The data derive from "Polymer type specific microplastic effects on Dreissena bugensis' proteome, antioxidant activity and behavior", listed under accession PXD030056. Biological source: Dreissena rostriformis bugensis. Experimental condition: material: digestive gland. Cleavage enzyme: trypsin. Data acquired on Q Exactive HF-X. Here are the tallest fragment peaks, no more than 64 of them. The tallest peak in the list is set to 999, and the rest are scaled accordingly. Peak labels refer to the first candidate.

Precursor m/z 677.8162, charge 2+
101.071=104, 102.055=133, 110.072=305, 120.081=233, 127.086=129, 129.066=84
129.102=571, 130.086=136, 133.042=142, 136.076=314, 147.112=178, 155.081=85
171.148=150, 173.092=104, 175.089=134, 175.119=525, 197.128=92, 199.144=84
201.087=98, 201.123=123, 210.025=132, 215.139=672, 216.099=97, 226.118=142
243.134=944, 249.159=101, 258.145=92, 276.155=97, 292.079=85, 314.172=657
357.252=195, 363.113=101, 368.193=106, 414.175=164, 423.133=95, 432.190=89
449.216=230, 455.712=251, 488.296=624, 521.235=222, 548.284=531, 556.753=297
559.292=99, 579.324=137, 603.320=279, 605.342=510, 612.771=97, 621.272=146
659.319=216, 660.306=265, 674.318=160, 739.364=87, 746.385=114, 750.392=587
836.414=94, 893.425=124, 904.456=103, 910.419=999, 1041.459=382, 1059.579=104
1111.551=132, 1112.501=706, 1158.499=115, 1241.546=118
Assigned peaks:
| m/z | ion |
|---|---|
| 101.07 | immonium Q |
| 102.06 | immonium E |
| 120.08 | immonium F |
| 133.04 | immonium C(cam) |
| 173.09 | EA-CO internal |
| 175.12 | y1 |
| 201.09 | EA internal |
| 215.14 | a2 |
| 243.13 | b2 |
| 292.08 | MC[+57.0215] internal |
| 314.17 | b3 |
| 363.11 | AMC[+57.0215] internal |
| 423.13 | C[+57.0215]FD internal |
| 455.71 | y7++ |
| 488.30 | y4 |
| 521.24 | y8++ |
| 556.75 | y9++ |
| 603.32 | y5 |
| 612.77 | y10-NH3++ |
| 621.27 | y10++ |
| 750.39 | y6 |
| 910.42 | y7 |
| 1041.46 | y8 |
| 1112.50 | y9 |
| 1241.55 | y10 |
Ranked matches:
1) LEAMC[+57.0215]FDGQKR (confident, 99%)
Calculated monoisotopic mass: 1353.6169 Da
Precursor error: +0.7 ppm
Backbone bonds with an ion: 8 of 10
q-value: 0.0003
Source protein: Eukaryotic translation initiation factor 4C (DPMN_042913, A0A9D4D1Z4)
Position in protein: 47-57
Precursor neutral mass: 1353.618 Da
Stretches of unproven order: G8-K10